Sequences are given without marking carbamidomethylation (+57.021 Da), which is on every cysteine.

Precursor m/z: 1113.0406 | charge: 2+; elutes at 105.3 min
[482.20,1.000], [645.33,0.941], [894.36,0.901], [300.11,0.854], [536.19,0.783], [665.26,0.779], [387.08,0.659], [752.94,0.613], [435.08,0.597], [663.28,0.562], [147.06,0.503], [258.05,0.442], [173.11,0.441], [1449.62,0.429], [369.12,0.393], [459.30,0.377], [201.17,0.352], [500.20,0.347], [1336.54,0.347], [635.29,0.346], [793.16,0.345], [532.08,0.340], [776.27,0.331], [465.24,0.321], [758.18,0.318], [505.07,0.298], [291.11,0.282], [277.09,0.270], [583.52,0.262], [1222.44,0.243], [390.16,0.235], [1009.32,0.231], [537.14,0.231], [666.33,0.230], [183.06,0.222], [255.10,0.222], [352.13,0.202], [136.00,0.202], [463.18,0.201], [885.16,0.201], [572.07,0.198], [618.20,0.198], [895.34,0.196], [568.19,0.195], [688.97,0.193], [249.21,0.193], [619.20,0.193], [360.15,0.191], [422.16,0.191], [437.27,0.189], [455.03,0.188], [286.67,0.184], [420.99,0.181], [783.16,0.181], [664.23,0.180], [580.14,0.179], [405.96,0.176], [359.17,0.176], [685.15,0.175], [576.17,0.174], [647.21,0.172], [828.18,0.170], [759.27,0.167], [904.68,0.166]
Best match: SLGELYILNVNDTQETCQK (prob. 0.99)
Mods: only the fixed ones
Formula: C94H153N25O35S
Calculated mass: 2224.0682 Da
Mass error: -0.7 ppm
Matched intensity: 59%
Bond coverage: 15 of 18
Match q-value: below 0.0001
Protein: GATOR2 complex protein WDR59 (Wdr59, Q8C0M0)
Protein positions: 661-679
Observed mass: 2224.067 Da
Order taken from the database: S1-L2, V10-N11, C17-Q18
Fragment assignments:
[482.20,1.000] b5-H2O, [645.33,0.941] b6-H2O, [894.36,0.901] y7, [300.11,0.854] unassigned, [536.19,0.783] y4, [665.26,0.779] y5, [387.08,0.659] b4, [752.94,0.613] unassigned, [435.08,0.597] y3, [663.28,0.562] b6, [147.06,0.503] y1, [258.05,0.442] b3, [173.11,0.441] a2, [1449.62,0.429] y12, [369.12,0.393] b4-H2O, [459.30,0.377] unassigned, [201.17,0.352] b2, [500.20,0.347] b5, [1336.54,0.347] y11, [635.29,0.346] a6, [793.16,0.345] y6, [532.08,0.340] unassigned, [776.27,0.331] b7, [465.24,0.321] unassigned, [758.18,0.318] unassigned, [505.07,0.298] unassigned, [291.11,0.282] unassigned, [277.09,0.270] unassigned, [583.52,0.262] unassigned, [1222.44,0.243] y10, [390.16,0.235] unassigned, [1009.32,0.231] y8, [537.14,0.231] y4 iso1, [666.33,0.230] y5 iso1, [183.06,0.222] b2-H2O, [255.10,0.222] unassigned, [352.13,0.202] unassigned, [136.00,0.202] Imm-Y, [463.18,0.201] unassigned, [885.16,0.201] unassigned, [572.07,0.198] unassigned, [618.20,0.198] unassigned, [895.34,0.196] y7 iso1, [568.19,0.195] unassigned, [688.97,0.193] unassigned, [249.21,0.193] unassigned, [619.20,0.193] unassigned, [360.15,0.191] unassigned, [422.16,0.191] unassigned, [437.27,0.189] unassigned, [455.03,0.188] unassigned, [286.67,0.184] unassigned, [420.99,0.181] unassigned, [783.16,0.181] unassigned, [664.23,0.180] b6 iso1, [580.14,0.179] unassigned, [405.96,0.176] unassigned, [359.17,0.176] a4, [685.15,0.175] unassigned, [576.17,0.174] unassigned, [647.21,0.172] y5-H2O, [828.18,0.170] unassigned, [759.27,0.167] unassigned, [904.68,0.166] unassigned

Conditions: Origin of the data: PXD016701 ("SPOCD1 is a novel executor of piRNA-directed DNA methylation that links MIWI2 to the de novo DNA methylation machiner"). This one is from Mus musculus. Conditions of this sample: material: foetal testis; time: embryonic day 16.5; genotype: Spocd1 HA-tagged (Spocd1HA/+); treatment: benzonase; extract: anti-HA immunoprecipitation. Enzymatic digestion was performed using trypsin. Run on Orbitrap Fusion Lumos, fragmented with HCD. Expect fragment mass errors of up to 0.5 m/z.